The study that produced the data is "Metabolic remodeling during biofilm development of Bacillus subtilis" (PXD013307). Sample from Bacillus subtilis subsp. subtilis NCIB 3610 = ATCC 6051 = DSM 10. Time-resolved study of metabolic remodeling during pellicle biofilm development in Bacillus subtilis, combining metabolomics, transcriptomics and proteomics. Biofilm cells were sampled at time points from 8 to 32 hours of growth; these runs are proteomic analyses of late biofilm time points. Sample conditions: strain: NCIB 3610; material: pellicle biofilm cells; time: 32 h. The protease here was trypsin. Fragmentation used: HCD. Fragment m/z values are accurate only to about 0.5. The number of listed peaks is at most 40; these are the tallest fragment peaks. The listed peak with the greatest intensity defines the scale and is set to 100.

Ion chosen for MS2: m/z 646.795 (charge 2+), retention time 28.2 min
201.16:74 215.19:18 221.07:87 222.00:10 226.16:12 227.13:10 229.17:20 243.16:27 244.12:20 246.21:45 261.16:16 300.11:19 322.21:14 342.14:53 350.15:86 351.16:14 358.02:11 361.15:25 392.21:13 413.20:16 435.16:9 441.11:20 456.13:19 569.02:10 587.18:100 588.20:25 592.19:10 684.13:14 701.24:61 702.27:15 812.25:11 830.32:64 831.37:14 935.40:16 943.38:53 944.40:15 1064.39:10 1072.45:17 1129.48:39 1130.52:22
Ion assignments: 261.16: y2, 392.21: y3, 592.19: y5, 935.40: y8, 1064.39: y9, 229.17: b2, 358.02: b3, 587.18: b5, 701.24: b6, 243.16: y2-H2O, 201.16: a2, 588.20: b5+i, 702.27: b6+i
Proposed sequence: DLENDNSLMNK
Confidence: 99%
Modifications: none
Formula: C51H85N15O22S
Calculated mass: 1291.5714 Da
Cleavages seen: 6 of 10
Measured neutral mass: 1291.575 Da